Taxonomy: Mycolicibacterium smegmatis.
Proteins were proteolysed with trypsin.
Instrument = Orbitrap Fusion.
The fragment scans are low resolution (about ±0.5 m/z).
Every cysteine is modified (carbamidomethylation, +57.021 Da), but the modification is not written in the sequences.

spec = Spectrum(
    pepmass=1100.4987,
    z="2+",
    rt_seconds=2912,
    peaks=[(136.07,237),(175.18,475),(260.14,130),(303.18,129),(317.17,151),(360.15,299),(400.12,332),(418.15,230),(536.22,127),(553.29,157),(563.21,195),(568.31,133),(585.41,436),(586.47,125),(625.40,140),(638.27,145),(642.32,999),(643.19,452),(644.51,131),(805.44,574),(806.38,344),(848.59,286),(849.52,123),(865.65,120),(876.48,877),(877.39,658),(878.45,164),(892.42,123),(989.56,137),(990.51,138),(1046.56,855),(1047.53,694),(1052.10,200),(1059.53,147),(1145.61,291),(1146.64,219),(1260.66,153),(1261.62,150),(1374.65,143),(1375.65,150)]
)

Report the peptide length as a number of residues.
22 residues.

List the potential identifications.
  TGSGDYGSTNDVGIAYGPQGQR | confident, 99%

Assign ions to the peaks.
136.07 -> imm(Y), 175.18 -> y1, 303.18 -> b4 or y2, 360.15 -> y3, 400.12 -> b5-18, 418.15 -> b5, 553.29 -> a6, 563.21 -> b6-18, 568.31 -> y5-17, 585.41 -> y5, 586.47 -> y5 iso1, 625.40 -> y6-17, 638.27 -> b7, 642.32 -> y6, 643.19 -> y6 iso1, 805.44 -> y7, 806.38 -> y7 iso1, 876.48 -> y8, 892.42 -> y17(2+), 989.56 -> y9, 1046.56 -> y10, 1047.53 -> y10 iso1, 1145.61 -> y11, 1146.64 -> y11 iso1, 1260.66 -> y12, 1261.62 -> y12 iso1, 1374.65 -> y13, 1375.65 -> y13 iso1